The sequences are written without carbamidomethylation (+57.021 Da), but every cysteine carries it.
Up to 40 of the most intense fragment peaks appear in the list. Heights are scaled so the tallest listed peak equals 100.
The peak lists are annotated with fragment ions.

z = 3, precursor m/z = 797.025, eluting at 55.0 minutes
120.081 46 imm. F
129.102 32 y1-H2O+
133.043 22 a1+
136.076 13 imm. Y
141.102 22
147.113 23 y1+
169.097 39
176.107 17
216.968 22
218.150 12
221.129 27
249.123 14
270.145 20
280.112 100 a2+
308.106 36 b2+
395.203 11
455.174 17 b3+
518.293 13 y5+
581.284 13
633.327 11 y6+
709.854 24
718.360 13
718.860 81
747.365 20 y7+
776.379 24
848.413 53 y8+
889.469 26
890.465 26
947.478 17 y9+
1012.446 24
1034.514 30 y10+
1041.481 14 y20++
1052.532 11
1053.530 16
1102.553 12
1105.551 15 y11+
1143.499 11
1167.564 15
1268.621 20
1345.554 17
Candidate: CFFADNHGYTAASVTNDNSGLK
Match probability: 0.90
Formula: C102H149N29O36S | Monoisotopic mass: 2388.0441 Da | Matched intensity: 47% | Bonds covered: 10 of 21 | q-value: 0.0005 | From protein: Sucrase-isomaltase, intestinal (Sis, F8VQM5) | Residues: 96-117 | Measured neutral mass: 2388.053 Da | Peptide ends: one end was not made by the enzyme

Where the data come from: Species listed for the study: Homo sapiens and Mus musculus. The protease here was trypsin. Fragmentation: HCD.